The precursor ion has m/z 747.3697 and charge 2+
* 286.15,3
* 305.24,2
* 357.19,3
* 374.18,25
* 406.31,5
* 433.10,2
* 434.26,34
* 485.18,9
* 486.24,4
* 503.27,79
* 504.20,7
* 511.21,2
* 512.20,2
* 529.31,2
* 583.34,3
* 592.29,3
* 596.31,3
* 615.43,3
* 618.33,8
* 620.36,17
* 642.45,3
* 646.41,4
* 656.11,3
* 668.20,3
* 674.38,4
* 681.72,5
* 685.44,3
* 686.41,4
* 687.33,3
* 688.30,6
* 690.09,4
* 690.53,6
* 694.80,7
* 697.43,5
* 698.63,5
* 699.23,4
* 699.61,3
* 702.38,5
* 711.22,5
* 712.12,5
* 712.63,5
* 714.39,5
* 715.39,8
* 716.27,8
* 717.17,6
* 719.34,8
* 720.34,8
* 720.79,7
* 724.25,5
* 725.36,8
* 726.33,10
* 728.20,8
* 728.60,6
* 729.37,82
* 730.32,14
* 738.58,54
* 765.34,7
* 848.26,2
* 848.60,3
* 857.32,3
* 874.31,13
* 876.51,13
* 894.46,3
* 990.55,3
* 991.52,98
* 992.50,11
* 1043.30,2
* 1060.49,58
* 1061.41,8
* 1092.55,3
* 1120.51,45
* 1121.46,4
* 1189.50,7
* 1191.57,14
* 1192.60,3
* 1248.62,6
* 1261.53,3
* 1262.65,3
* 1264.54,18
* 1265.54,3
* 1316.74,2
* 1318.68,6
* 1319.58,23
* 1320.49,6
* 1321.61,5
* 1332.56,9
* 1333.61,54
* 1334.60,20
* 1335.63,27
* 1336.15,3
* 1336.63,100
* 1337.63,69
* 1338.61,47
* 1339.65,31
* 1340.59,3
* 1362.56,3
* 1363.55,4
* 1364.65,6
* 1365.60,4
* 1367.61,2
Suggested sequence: [TMTpro]-EWQQDEAGAR
Confidence: 99%
PTMs: a TMTpro tag on the N-terminus
Molecular formula: C57[13C]7H97N17[15N]2O22
Protein match: D-alanine--D-alanine ligase (ddl, A0A291QGW7)
Protein positions: 193-202
Protein's organism: Streptomyces formicae
Precursor neutral mass: 1492.725 Da
Residues the ladder does not order: none
Interpreted peaks: 286.15 [y3-NH3+]; 357.19 [y4-NH3+]; 374.18 [y4+]; 406.31 [a1+]; 434.26 [b1+]; 485.18 [y5-H2O+]; 503.27 [y5+]; 504.20 [y5+ M+1]; 592.29 [a2+]; 618.33 [y6+]; 620.36 [b2+]; 729.37 [y7-NH3+]; 738.58 [p-H2O++]; 874.31 [y8+]; 876.51 [b4+]; 991.52 [b5+]; 992.50 [b5+ M+1]; 1060.49 [y9+]; 1061.41 [y9+ M+1]; 1092.55 [a6+]; 1120.51 [b6+]; 1121.46 [b6+ M+1]; 1191.57 [b7+]; 1192.60 [b7+ M+1]; 1248.62 [b8+]; 1319.58 [b9+]; 1320.49 [b9+ M+1]

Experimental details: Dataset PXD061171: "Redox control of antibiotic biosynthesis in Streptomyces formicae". This one is from Streptomyces formicae. Sample conditions: material: whole-cell biomass; medium: SFM agar; time: 5 days growth. The protease used was trypsin. Note that the data were acquired on Orbitrap Eclipse with CID fragmentation. Fragments were measured at unit resolution, so match them within 0.5 m/z.